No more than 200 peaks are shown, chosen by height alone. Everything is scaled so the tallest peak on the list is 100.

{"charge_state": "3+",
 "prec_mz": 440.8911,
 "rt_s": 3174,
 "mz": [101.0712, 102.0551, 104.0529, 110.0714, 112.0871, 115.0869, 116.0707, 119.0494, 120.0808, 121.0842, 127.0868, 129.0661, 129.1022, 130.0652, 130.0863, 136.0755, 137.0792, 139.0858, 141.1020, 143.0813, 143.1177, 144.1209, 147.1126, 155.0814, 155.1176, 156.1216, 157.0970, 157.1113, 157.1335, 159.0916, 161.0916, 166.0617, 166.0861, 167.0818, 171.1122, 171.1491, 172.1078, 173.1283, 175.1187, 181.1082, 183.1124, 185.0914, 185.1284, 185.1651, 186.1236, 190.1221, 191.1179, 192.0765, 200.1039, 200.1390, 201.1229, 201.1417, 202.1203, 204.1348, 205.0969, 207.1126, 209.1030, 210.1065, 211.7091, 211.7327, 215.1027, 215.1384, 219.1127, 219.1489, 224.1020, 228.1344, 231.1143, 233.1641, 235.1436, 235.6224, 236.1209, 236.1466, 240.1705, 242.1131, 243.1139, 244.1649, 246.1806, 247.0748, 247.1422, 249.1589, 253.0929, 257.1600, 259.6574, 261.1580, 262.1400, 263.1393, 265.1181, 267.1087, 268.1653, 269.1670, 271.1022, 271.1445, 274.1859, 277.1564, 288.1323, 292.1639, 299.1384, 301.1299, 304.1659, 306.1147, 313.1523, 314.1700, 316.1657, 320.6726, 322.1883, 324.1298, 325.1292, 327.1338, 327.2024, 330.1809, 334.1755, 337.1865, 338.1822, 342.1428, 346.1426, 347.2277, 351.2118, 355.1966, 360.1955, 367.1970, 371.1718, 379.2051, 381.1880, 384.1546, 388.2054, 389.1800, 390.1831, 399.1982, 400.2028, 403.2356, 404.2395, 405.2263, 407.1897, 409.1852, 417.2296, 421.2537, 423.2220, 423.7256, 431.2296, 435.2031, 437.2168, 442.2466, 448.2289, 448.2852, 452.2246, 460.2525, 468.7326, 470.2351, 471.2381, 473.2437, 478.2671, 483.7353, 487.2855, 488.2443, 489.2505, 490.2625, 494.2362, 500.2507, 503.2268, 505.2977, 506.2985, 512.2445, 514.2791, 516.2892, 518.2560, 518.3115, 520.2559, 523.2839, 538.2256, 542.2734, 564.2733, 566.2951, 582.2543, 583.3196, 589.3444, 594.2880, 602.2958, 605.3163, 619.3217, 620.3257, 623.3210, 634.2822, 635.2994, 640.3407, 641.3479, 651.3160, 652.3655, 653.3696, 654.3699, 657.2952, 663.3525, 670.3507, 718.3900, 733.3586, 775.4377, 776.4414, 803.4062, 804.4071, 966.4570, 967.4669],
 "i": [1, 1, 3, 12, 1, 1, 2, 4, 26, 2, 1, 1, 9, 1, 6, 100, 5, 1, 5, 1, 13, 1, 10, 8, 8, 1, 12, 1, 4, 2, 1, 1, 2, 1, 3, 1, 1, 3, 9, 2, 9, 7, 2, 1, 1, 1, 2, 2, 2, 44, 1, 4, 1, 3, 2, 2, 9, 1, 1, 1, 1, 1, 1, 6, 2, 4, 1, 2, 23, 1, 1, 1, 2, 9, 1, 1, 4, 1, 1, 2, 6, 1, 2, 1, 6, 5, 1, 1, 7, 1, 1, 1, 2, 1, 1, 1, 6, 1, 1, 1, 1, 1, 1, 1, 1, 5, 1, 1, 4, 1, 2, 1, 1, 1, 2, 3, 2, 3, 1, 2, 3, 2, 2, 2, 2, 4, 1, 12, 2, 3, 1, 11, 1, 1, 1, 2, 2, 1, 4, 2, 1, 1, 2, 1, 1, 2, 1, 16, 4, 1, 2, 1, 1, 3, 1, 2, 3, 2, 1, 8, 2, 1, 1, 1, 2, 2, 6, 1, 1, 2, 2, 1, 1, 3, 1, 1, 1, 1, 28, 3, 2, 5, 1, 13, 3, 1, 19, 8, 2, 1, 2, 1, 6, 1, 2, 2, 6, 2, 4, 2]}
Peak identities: 147.1126 (y1) | 262.1400 (y2) | 399.1982 (y3) | 200.1039 (y3++) | 470.2351 (y4) | 235.6224 (y4++) | 583.3196 (y5) | 292.1639 (y5++) | 640.3407 (y6) | 320.6726 (y6++) | 803.4062 (y7) | 966.4570 (y8) | 483.7353 (y8++) | 185.0914 (b2) | 242.1131 (b3) | 355.1966 (b4) | 518.2560 (b5) | 129.1022 (y1-H2O) | 130.0863 (y1-NH3) | 381.1880 (y3-H2O) | 452.2246 (y4-H2O) | 566.2951 (y5-NH3) | 623.3210 (y6-NH3) | 167.0818 (b2-H2O) | 224.1020 (b3-H2O) | 337.1865 (b4-H2O) | 500.2507 (b5-H2O) | 157.0970 (a2) | 327.2024 (a4) | 490.2625 (a5) | 268.1653 (int(PGI)) | 322.1883 (int(IAH)) | 324.1298 (int(AHD)) | 334.1755 (int(GIY)) | 379.2051 (int(GIAH)) | 384.1546 (int(YYG)) | 431.2296 (int(PGIY)) | 437.2168 (int(IAHD)) | 594.2880 (int(PGIYY)) | 651.3160 (int(PGIYYG)) | 110.0714 (imm. H) | 136.0755 (imm. Y) | 137.0792 (imm. Y isotope) | 243.1139 (b3 isotope) | 269.1670 (int(PGI) isotope) | 400.2028 (y3 isotope) | 471.2381 (y4 isotope) | 641.3479 (y6 isotope) | 804.4071 (y7 isotope) | 967.4669 (y8 isotope)
Sequences that fit:
- SPGIYYGIAHDK (confidence 99%)
Modifications: none; Molecular formula: C61H89N15O18; Monoisotopic mass: 1319.6510 Da; Precursor mass error: +0.4 ppm; Bonds covered: 10 of 11; Precursor neutral mass: 1319.651 Da; Stretches of unproven order: S1-P2

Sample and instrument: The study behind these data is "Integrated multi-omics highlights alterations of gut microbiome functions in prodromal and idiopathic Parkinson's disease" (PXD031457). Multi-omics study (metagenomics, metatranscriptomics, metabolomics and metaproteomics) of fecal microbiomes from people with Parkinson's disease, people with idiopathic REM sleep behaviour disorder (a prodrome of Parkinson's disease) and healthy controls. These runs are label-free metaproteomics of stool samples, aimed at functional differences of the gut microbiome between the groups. Recorded for this sample: organism: human gut metagenome; material: feces. The protease here was trypsin. The instrument used was Q Exactive HF.